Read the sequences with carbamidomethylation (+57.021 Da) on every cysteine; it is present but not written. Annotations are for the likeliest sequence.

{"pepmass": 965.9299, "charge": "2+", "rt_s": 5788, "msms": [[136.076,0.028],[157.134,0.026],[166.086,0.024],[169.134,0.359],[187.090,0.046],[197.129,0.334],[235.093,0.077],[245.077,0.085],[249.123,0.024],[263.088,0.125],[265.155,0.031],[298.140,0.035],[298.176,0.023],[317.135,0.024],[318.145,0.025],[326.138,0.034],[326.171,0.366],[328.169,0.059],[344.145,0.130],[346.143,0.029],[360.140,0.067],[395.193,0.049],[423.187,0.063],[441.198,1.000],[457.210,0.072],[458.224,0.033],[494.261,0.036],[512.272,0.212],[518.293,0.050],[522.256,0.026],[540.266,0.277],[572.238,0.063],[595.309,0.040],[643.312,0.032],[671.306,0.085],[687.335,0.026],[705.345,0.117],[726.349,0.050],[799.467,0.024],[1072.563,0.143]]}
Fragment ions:
a2 157.134
immonium Y 136.076
Best match: AITPDWNDYDTFVDMK, very low, 30%; alternatively anything else, medium, 70%

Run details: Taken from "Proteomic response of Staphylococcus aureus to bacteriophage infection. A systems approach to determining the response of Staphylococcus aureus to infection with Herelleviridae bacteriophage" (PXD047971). Taxon: Staphylococcus aureus. The enzyme used for digestion was trypsin. The mass spectrometer was Q Exactive HF.